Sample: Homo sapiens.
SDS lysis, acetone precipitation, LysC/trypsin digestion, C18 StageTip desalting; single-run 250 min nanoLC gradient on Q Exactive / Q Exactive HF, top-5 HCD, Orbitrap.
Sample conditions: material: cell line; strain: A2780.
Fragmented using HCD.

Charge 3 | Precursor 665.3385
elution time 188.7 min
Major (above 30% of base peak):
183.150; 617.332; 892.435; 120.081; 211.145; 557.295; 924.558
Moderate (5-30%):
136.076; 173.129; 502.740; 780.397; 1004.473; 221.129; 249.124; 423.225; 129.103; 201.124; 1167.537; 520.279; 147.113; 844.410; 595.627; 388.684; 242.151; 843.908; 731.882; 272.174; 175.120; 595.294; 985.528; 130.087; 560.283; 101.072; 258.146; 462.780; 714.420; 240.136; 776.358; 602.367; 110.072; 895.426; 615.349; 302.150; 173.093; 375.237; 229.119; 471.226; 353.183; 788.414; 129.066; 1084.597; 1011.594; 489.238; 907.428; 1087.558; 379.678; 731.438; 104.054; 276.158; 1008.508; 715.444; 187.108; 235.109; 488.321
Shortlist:
#1 PLPPIDHSEIDYPPFEK 0.99
Mods: none
Formula: C94H136N20O28
Calculated monoisotopic mass: 1992.9833 Da
Precursor error: +5.2 ppm
Bonds covered: 10 of 16
Taxon: Homo sapiens
Neutral mass: 1992.994 Da
Stretches of unproven order: P1-L2, P4-E9
Annotated peaks: 183.150 a2; 617.332 y5; 892.435 y15^2; 120.081 Imm-F; 211.145 b2; 136.076 Imm-Y; 780.397 y6; 423.225 y3; 129.103 y1-H2O; 201.124 int(ID-CO); 520.279 y4; 147.113 y1; 844.410 y14^2 13C; 595.627 y15^3 13C; 843.908 y14^2; 595.294 y15^3; 130.087 y1-NH3; 560.283 int(PPIDH); 258.146 y2-H2O; 110.072 Imm-H; 895.426 y7; 615.349 b6-H2O; 229.119 int(ID); 471.226 int(PPFE); 489.238 int(IDYP); 276.158 y2; 1008.508 y8